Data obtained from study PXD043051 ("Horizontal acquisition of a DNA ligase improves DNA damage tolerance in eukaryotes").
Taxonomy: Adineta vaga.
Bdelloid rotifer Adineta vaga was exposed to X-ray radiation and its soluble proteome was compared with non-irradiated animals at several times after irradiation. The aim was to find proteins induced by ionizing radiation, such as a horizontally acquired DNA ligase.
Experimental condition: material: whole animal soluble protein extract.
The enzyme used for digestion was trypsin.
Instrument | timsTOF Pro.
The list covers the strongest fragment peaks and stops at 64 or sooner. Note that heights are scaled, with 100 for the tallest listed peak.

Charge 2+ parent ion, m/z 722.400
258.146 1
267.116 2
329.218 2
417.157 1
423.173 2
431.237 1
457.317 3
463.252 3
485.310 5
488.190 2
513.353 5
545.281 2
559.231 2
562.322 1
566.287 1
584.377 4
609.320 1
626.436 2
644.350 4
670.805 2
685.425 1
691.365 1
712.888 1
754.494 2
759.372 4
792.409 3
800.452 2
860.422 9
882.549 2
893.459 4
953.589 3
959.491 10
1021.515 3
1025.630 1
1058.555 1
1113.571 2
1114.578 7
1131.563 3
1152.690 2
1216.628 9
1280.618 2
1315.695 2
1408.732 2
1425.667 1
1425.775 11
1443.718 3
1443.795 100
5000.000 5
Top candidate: KVTGVVTDVNGQAR
Estimated confidence: very high, 99%
Elemental formula: C60H106N20O21 | Monoisotopic mass: 1442.7841 Da | Intensity explained: 67% | Cleavages seen: 10 of 13 | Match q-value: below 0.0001 | Measured neutral mass: 1442.785 Da | Stretches of unproven order: G11-R14
Peaks accounted for:
- y4, 431.237
- y5, 545.281
- y6, 644.350
- y7, 759.372
- y8, 860.422
- y9, 959.491
- y10, 1058.555
- y12, 1216.628
- y13, 1315.695
- b3, 329.218
- b5, 485.310
- b6, 584.377
- b7, 685.425
- b8, 800.452
- a5, 457.317
- parent, 1443.795
- int(VTG), 258.146
Further peaks fit a co-eluting peptide: C[+57.0215]QQAAQQLPLKR, charge 2, m/z 720.89; its peaks: b3 417.157, b4 488.190, y4 513.353, b5 559.231, y5 626.436, y6 754.494, y7 882.549, y8 953.589, y10 1152.690